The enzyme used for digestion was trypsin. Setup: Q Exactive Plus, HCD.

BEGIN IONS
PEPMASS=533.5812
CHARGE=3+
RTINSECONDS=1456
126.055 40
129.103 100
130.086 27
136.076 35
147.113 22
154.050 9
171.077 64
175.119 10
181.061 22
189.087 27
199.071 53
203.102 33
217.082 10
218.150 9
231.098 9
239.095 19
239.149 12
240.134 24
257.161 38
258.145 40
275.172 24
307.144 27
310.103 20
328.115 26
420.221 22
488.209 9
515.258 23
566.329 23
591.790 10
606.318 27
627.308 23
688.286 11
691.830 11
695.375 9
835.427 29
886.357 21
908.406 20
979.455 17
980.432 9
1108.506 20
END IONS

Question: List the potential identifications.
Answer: ESEASREDEYKQK
Assignment confidence: confident
Other possibilities: none found

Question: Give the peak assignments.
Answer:
129.103,y1-H2O
130.086,y1-NH3
136.076,imm Y
147.113,y1
189.087,a2
199.071,b2-H2O
217.082,b2
257.161,y2-H2O
258.145,y2-NH3
275.172,y2
328.115,b3-H2O
420.221,internal YKQ
488.209,internal SRED
566.329,y4
591.790,y9++
627.308,y10++
691.830,y11++
695.375,y5
886.357,b8-H2O

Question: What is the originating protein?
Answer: Protein phosphatase 1 regulatory subunit 12A (Ppp1r12a, Q9DBR7), residues 743 to 755.

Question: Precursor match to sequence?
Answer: By calculation the m/z is 533.5813, which means an error of -0.1 ppm.

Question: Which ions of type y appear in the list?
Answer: y1, y2, y4, y5, y9, y10 and y11.